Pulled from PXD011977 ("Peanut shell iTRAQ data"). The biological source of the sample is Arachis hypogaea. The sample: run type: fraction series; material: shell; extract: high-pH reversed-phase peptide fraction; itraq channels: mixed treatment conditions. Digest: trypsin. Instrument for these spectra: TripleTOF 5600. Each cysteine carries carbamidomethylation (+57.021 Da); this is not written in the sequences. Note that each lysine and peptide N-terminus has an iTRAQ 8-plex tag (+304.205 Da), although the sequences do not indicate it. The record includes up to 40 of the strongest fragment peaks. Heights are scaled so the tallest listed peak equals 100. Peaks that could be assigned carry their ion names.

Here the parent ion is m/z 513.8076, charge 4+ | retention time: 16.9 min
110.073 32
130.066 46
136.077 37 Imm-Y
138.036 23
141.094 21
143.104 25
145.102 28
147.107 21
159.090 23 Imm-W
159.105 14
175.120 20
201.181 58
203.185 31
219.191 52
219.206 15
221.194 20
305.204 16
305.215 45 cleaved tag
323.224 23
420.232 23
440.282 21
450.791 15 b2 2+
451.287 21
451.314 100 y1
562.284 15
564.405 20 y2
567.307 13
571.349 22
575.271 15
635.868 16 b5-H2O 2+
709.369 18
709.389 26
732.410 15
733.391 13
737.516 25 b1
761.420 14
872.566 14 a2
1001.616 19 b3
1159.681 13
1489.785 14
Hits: {"KYTWTAEIK": "very high"}
Chemical formula: C75[13C]21H154N21[15N]3O24 | Monoisotopic mass: 2051.2183 Da | Precursor error: -8.3 ppm | Matched intensity: 31% | Neutral mass: 2051.201 Da | Order taken from the database: W4-E7